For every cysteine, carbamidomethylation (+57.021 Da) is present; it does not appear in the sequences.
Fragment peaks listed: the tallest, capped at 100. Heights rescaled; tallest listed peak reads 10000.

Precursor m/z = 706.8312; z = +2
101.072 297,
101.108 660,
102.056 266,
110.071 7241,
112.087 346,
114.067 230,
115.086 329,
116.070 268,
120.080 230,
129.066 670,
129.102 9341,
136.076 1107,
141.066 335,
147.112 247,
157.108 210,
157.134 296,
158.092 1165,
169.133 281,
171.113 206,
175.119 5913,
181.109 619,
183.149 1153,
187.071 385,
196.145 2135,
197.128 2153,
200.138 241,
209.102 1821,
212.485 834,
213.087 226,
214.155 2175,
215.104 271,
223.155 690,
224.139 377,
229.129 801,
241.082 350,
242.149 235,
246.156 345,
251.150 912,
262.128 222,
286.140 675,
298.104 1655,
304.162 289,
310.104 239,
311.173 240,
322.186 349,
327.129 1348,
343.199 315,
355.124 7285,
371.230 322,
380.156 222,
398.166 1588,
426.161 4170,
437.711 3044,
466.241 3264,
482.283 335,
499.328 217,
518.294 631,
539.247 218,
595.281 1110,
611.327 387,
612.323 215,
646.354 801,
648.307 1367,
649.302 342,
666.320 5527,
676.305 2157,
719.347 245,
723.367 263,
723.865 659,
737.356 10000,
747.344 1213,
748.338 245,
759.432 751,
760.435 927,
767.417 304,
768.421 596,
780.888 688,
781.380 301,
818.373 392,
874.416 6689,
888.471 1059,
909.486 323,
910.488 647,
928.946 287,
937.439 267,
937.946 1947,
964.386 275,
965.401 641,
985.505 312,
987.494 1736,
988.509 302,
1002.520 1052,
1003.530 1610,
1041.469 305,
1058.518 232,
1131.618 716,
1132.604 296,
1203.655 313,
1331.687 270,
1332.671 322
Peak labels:
* 101.072 = imm. Q
* 102.056 = imm. E
* 110.071 = imm. H
* 112.087 = imm. R-NH3
* 129.066 = internal-GA
* 136.076 = imm. Y
* 157.108 = y1-H2O
* 158.092 = y1-NH3
* 175.119 = y1
* 181.109 = internal-HA-CO
* 187.071 = internal-EG
* 209.102 = internal-HA
* 213.087 = a2
* 223.155 = internal-LH-CO
* 229.129 = y2-NH3
* 241.082 = b2
* 242.149 = internal-GAL
* 246.156 = y2
* 251.150 = internal-LH
* 298.104 = b3
* 322.186 = internal-ALH
* 327.129 = a4
* 355.124 = b4
* 398.166 = a5
* 426.161 = b5
* 437.711 = y8^2
* 466.241 = y4
* 539.247 = b6
* 595.281 = y5
* 648.307 = y6-H2O
* 666.320 = y6
* 676.305 = b7
* 719.347 = y7-H2O
* 737.356 = y7
* 747.344 = b8
* 818.373 = b9
* 874.416 = y8
* 987.494 = y9
Peptide call: (-17.03)-QEGGALHAAEGYAR
Probability: 0.99
Modified residues: cyclisation to pyroglutamate on the N-terminus | Formula: C60H89N19O21 | Calculated mass: 1411.6480 Da | Error: -0.1 ppm | Protein: Acetolactate synthase (HYPDE_33398, U3GML9) | Precursor neutral mass: 1411.648 Da

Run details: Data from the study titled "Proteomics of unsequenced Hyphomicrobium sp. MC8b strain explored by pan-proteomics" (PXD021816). The sample is from Hyphomicrobium sp. MC8b. Sample details: strain: MC8b; material: cells; medium: mineral minimal medium; time: exponential phase; genome: PRJEB40967. The proteins were cleaved with trypsin. Tandem mass spectra were obtained on Q Exactive HF.